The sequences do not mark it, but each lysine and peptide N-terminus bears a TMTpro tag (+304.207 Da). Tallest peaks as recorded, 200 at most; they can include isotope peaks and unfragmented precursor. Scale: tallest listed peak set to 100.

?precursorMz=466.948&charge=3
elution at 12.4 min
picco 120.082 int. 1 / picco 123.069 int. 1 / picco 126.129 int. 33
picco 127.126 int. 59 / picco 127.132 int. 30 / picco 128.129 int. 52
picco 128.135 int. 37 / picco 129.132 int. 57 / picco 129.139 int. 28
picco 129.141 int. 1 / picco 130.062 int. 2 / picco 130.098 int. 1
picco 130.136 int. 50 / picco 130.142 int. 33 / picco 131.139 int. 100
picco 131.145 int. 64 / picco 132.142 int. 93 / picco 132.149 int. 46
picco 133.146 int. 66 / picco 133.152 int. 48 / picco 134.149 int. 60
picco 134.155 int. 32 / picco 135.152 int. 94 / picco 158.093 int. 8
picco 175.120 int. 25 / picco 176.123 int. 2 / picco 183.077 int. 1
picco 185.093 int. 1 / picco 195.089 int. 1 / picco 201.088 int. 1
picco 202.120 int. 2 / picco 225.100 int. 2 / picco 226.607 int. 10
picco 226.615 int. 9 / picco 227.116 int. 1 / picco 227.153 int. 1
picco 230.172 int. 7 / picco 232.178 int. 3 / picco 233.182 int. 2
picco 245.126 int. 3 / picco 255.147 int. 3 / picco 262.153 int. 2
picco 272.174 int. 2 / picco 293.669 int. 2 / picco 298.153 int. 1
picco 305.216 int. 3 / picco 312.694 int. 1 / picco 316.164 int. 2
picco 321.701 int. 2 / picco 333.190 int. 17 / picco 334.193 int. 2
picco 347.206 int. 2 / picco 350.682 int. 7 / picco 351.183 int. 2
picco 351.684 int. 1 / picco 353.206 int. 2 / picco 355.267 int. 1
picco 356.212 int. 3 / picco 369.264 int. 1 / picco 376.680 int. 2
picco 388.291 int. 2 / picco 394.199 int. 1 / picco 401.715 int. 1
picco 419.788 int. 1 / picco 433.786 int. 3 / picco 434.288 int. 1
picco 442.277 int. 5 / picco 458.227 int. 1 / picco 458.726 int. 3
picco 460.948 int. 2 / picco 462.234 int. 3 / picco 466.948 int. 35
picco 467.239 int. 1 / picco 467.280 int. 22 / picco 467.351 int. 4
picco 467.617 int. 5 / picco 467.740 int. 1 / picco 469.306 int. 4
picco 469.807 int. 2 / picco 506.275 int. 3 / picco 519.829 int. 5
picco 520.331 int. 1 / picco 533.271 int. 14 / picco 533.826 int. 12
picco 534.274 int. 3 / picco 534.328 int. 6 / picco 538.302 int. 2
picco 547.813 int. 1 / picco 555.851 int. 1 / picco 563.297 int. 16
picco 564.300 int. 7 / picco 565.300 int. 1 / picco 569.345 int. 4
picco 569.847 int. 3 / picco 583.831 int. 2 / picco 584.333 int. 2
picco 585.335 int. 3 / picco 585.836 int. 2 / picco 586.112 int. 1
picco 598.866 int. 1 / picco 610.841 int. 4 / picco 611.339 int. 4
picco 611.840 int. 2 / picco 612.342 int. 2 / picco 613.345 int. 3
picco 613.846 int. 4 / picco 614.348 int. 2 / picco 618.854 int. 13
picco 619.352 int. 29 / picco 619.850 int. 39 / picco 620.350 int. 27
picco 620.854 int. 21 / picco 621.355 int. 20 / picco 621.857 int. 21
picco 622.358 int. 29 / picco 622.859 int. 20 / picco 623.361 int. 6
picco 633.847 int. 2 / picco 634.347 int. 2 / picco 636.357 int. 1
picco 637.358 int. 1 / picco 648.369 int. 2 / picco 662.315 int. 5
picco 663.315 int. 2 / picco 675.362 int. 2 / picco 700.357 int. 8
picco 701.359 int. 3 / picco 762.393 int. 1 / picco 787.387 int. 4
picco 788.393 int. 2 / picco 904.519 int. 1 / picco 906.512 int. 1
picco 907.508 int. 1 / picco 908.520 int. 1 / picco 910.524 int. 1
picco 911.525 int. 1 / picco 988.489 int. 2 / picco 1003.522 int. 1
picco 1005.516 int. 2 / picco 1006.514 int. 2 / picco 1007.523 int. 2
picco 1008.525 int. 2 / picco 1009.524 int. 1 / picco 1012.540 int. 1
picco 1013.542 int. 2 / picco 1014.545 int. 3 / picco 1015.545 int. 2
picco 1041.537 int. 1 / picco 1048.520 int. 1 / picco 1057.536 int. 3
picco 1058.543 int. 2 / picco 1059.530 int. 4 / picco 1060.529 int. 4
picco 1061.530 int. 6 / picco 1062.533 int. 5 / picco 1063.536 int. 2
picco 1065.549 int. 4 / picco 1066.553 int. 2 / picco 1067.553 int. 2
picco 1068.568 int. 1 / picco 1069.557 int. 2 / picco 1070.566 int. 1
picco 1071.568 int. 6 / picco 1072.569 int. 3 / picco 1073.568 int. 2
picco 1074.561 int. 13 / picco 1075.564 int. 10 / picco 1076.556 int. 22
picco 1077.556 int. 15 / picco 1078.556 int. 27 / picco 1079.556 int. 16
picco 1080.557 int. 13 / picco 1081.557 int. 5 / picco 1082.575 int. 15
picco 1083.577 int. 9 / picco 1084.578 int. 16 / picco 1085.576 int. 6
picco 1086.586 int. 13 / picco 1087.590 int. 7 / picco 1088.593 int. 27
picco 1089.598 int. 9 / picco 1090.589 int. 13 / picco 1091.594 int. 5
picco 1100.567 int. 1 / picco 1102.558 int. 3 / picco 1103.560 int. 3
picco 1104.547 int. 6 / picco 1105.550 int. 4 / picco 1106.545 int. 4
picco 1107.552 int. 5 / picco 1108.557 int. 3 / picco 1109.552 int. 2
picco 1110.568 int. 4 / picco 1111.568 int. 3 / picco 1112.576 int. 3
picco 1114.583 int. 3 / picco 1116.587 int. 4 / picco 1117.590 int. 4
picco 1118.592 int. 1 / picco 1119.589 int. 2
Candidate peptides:
* KEAEASR [0.99]
PTMs: only the fixed ones
Molecular formula: C47[13C]14H105N13[15N]4O19
Calculated monoisotopic mass: 1397.8124 Da
Bonds covered: 6 of 6
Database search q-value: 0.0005
Protein match: Unconventional myosin-XVIIIa (Myo18a, Q9JMH9)
Species: Mus musculus
Order not shown by the fragments: none
Ion assignments:
- y2-NH3²⁺, 123.069
- reporter, 126.129
- reporter, 127.126
- reporter, 127.132
- reporter, 128.129
- reporter, 128.135
- reporter, 129.132
- reporter, 129.139
- reporter, 129.141
- reporter, 130.136
- reporter, 130.142
- reporter, 131.139
- reporter, 131.145
- reporter, 132.142
- reporter, 132.149
- reporter, 133.146
- reporter, 133.152
- reporter, 134.149
- reporter, 134.155
- reporter, 135.152
- y1-NH3, 158.093
- y1, 175.120
- y1 iso1, 176.123
- y2-NH3, 245.126
- y2, 262.153
- intact tag, 305.216
- y3-NH3, 316.164
- y3, 333.190
- y3 iso1, 334.193
- b1²⁺, 369.264
- b2²⁺, 433.786
- b2²⁺ iso1, 434.288
- prec-H2O³⁺, 460.948
- y4, 462.234
- prec³⁺, 466.948
- prec³⁺ iso1, 467.280
- prec³⁺ iso2, 467.617
- b3²⁺, 469.306
- b3²⁺ iso1, 469.807
- y5, 533.271
- b4²⁺, 533.826
- y5 iso1, 534.274
- b4²⁺ iso1, 534.328
- b5²⁺, 569.345
- b5²⁺ iso1, 569.847
- y6, 662.315
- y6 iso1, 663.315

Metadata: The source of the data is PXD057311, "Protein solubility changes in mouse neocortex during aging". The analysed material came from Mus musculus. Digestion enzyme: trypsin. The fragmentation method was HCD, and the measurements were made on Orbitrap Exploris 480.